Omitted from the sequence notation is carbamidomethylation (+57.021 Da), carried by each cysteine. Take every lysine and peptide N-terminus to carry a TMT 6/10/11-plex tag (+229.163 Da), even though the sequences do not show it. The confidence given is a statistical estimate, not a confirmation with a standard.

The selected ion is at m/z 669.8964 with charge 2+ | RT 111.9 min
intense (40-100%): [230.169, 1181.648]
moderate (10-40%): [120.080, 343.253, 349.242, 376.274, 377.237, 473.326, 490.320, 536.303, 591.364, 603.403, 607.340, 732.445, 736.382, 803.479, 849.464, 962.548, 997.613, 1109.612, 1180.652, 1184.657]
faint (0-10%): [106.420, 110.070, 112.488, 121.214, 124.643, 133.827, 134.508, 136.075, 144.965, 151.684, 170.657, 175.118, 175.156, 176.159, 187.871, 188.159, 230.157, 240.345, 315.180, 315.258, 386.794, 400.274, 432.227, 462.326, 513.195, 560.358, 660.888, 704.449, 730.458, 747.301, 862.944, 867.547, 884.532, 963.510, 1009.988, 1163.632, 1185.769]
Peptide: FLLEACK - 98%
Modifications: only the fixed ones; Molecular formula: C56[13C]8H105N11[15N]2O15S; Monoisotopic mass: 1337.7783 Da; Matched intensity: 56%; Cleavages seen: 6 of 6; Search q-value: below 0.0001; Precursor neutral mass: 1337.778 Da
Identified fragments: 376.274 y1, 536.303 y2, 607.340 y3, 736.382 y4, 849.464 y5, 962.548 y6, 377.237 b1, 490.320 b2, 603.403 b3, 732.445 b4, 803.479 b5, 963.510 b6, 349.242 a1, 462.326 a2, 704.449 a4, 660.888 prec-H2O(2+), 120.080 imm F, 230.169 tag ion

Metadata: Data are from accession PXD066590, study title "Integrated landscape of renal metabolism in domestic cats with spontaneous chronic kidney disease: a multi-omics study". Material from Felis catus was analysed. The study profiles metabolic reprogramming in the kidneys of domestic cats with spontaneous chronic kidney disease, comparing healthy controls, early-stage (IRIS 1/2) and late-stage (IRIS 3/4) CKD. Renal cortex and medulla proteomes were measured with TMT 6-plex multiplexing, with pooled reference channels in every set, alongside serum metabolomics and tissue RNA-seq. Recorded for this sample: material: kidney cortex. Proteolysis was carried out with trypsin. Acquisition was done on Orbitrap Fusion Lumos.